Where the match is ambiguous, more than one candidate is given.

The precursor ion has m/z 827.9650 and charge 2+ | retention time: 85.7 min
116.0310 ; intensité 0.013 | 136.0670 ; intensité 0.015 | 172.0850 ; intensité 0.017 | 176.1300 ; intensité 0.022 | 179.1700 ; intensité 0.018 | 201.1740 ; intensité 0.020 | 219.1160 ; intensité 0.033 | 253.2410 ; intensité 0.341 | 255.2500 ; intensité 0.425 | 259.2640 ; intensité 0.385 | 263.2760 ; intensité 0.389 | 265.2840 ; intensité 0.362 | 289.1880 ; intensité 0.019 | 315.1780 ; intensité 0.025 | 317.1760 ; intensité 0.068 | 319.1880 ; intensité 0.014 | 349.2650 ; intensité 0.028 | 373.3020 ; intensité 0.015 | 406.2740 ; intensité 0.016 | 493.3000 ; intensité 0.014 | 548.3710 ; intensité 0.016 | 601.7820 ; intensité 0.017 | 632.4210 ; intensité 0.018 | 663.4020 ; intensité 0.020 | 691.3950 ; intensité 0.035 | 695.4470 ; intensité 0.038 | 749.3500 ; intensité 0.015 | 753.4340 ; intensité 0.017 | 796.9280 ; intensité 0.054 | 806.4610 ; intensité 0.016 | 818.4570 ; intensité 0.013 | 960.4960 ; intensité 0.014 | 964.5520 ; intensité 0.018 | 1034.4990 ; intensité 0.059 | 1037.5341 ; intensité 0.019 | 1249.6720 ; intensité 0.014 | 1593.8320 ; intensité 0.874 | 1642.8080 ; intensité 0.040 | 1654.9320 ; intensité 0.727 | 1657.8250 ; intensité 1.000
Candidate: (tmtpro)-TSPTPGDFPK(tmtpro), probability 90%
PTMs: a TMTpro tag on the N-terminus and a TMTpro tag on K10
Formula: C63[13C]14H121N13[15N]4O22
Cleavages seen: 5 of 9
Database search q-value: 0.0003
Identified fragments:
mz,ion
548.3710,y2+
695.4470,y3+
964.5520,y6+
1249.6720,y9+
493.3000,b2+
691.3950,b4+
960.4960,b7+
663.4020,a4+
1654.9320,precursor+

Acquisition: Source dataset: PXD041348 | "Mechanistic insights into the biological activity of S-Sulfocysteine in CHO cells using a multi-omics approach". Biological source: Cricetulus griseus. Experimental condition: run type: fraction series; strain: CHO-K1 GS; material: cells; extract: tryptic peptides, high pH reversed-phase fraction; fraction: fraction 3. Proteolytic enzyme: trypsin. MS used: timsTOF Pro.